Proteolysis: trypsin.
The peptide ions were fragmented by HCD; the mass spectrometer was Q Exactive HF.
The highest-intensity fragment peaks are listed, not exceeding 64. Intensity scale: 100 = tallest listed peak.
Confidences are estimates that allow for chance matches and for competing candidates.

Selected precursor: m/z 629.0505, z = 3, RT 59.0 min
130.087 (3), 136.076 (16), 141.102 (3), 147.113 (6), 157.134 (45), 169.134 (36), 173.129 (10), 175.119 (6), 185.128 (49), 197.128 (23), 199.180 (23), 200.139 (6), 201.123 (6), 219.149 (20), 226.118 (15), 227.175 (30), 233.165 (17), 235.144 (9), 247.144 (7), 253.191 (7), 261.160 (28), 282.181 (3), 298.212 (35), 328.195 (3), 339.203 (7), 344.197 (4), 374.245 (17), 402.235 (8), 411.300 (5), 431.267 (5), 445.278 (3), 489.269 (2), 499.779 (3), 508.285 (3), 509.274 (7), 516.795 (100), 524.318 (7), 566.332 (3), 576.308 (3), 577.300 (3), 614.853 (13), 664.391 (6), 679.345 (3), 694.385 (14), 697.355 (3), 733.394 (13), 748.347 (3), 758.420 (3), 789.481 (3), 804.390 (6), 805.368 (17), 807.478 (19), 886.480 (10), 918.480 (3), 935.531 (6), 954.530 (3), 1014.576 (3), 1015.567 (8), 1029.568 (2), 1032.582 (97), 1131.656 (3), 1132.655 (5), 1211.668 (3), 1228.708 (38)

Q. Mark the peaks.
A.
y1-17 130.087
y1 147.113
a2 157.134
internal VP-28 169.134
b2 185.128
internal VP 197.128
internal II-28 199.180
internal FV-28 219.149
internal PQ 226.118
internal II 227.175
internal IF-28 233.165
internal FV 247.144
internal IF 261.160
b3 298.212
internal PQL 339.203
internal FVP 344.197
internal IIF 374.245
b4 411.300
y8-17^2 508.285
y4 509.274
y8^2 516.795
internal PQLK(cam) 524.318
y9^2 566.332
y10^2 614.853
y11^2 664.391
y5 694.385
internal PQLK(cam)SF 758.420
y6 807.478
y7 935.531
y8-18 1014.576
y8-17 1015.567
y8 1032.582
y9 1131.656
y10-17 1211.668
y10 1228.708

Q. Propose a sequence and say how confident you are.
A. AIIIFVPVPQLK(cam)SFQK
Conf.: 90%
Other possibilities: n/a

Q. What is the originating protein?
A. Small ribosomal subunit protein eS7 (RPS7, P62081), residues 59 to 74.

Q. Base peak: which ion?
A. m/z 516.795 is due to y8^2, that is, the last 8 residues (PQLKSFQK), charge 2+.